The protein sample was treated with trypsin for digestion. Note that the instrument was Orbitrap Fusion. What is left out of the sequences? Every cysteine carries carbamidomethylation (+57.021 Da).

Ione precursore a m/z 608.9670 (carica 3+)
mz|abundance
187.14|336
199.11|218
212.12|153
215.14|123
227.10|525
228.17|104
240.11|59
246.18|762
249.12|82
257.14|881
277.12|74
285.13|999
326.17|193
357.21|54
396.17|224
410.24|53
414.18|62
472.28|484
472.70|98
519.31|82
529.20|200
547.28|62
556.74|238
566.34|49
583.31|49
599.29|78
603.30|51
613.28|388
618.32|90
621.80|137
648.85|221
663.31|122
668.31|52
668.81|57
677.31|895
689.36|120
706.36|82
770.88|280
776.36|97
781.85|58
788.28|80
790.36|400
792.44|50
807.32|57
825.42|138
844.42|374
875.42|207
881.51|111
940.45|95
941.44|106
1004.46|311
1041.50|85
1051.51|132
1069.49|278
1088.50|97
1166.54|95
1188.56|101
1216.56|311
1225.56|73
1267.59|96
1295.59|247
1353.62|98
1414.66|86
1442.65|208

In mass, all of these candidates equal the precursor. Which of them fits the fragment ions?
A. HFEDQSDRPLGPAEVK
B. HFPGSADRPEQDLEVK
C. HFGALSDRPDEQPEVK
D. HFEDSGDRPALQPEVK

Best fit: D

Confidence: very high
Assigned peaks: 199.11 int(PE-CO), 227.10 int(PE), 228.17 y(2)-H2O, 246.18 y(2), 249.12 int(FE-CO), 257.14 a(2), 277.12 int(FE), 285.13 b(2), 326.17 int(PEV), 357.21 y(6)++, 396.17 b(3)-H2O, 410.24 int(PALQ), 414.18 b(3), 472.28 y(4), 472.70 b(8)++, 519.31 y(9)++, 529.20 b(4), 556.74 b(10)++, 583.31 y(5)-NH3, 603.30 p-NH3+++, 613.28 b(11)++, 648.85 y(12)++, 668.31 b(12)-H2O++, 668.81 b(12)-H2O++ iso1, 677.31 b(12)++, 706.36 y(13)++, 770.88 y(14)++, 781.85 b(14)-NH3++, 788.28 b(7), 790.36 b(14)++, 844.42 y(15)++, 881.51 y(8), 1225.56 b(11), 1353.62 b(12)